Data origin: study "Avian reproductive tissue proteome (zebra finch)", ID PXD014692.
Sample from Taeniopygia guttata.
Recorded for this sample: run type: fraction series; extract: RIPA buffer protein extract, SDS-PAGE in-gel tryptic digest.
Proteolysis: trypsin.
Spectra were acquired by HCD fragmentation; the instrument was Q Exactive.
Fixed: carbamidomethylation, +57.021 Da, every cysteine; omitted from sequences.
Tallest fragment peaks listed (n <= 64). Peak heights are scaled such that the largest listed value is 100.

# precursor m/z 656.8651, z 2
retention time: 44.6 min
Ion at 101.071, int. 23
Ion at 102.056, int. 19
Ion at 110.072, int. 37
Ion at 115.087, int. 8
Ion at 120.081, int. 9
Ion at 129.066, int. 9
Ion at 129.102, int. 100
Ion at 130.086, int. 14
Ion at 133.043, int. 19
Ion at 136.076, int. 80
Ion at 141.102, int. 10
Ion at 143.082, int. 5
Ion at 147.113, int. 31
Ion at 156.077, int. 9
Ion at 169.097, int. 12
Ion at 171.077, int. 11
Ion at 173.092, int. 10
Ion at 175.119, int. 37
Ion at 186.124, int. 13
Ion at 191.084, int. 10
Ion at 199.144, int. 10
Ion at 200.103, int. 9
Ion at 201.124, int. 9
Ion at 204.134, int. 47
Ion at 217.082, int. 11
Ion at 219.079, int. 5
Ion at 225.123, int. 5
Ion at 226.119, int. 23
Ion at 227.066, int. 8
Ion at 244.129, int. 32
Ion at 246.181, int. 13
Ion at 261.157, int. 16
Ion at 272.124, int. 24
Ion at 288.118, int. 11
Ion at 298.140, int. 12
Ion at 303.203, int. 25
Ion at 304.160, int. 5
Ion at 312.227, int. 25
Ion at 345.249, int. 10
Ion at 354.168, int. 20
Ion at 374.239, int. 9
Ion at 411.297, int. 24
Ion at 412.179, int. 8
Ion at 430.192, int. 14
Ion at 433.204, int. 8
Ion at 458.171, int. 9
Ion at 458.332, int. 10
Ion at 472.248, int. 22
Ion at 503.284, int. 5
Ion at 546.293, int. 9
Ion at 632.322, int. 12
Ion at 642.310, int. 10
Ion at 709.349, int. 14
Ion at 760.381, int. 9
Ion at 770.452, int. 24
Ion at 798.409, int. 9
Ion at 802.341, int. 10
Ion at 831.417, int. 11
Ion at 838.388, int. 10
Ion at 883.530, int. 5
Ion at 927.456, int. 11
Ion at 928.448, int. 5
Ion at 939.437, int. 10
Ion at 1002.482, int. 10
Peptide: AATADILGKPAER
Reliability: confident, 99%
Competing matches: n/a
Modified residues: none | Precursor error: +0.7 ppm | Matched intensity: 19% | Backbone bonds with an ion: 7 of 12 | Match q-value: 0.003 | Order taken from the database: A4-D5, L7-K9, P10-A11
Fragment matches: 175.119 (y1), 244.129 (b3), 770.452 (y7), 226.119 (b3-H2O), 472.248 (y4), 102.056 (immonium E), 430.192 (b5), 115.087 (a2), 412.179 (b5-H2O), 883.530 (y8), 143.082 (b2), 304.160 (y2)